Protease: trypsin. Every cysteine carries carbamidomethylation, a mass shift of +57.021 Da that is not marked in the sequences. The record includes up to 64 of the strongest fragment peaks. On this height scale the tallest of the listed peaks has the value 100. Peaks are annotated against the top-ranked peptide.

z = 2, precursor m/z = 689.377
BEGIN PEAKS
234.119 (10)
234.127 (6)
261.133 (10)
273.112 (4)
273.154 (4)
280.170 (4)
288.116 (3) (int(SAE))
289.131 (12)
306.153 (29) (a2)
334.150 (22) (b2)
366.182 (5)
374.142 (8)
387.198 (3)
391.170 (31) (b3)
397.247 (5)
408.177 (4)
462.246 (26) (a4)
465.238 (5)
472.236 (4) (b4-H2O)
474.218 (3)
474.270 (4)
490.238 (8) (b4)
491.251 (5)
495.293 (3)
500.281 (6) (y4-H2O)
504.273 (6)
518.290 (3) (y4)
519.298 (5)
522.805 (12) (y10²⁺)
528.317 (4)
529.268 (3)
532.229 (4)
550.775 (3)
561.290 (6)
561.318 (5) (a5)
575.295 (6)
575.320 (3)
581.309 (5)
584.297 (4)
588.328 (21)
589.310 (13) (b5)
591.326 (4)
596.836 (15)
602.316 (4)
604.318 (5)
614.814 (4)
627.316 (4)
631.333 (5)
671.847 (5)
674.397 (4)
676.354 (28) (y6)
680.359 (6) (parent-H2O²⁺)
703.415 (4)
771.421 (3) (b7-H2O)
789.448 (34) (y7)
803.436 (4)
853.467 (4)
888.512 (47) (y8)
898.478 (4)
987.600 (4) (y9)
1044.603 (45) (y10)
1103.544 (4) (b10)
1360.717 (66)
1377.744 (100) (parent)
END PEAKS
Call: WFGVVLSAENKK, 0.99
Modified residues: none; Chemical formula: C65H100N16O17; Bond coverage: 7 of 11; Measured neutral mass: 1376.739 Da